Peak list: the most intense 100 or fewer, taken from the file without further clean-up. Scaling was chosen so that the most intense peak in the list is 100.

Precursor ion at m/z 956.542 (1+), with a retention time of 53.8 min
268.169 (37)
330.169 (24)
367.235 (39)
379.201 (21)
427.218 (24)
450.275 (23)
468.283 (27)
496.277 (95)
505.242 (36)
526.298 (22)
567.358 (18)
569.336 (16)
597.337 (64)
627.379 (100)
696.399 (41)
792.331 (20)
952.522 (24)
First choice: SLEPVAVEL
Estimated probability: 0.99
Competing matches: none
Calculated monoisotopic mass: 955.5226 Da
Explained intensity: 73%
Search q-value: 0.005
Taxon: Camelus dromedarius
Measured neutral mass: 955.535 Da
Residues the ladder does not order: S1-E3, E8-L9
Fragment ions:
268.17 internal-PVA
330.17 b3
367.24 internal-PVAV
427.22 b4
496.28 internal-PVAVE
526.30 b5
569.34 a6
597.34 b6
627.38 y6
696.40 b7

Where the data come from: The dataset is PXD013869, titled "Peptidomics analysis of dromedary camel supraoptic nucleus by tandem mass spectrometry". The sample originates from Camelus dromedarius. Conditions of this sample: run type: fraction series; material: supraoptic nucleus; setting: summer; extract: aqueous 2,5-dihydroxybenzoic acid extract, C18 HPLC fraction. Protease treatment was omitted before the peptides were measured. These spectra were measured on impact HD.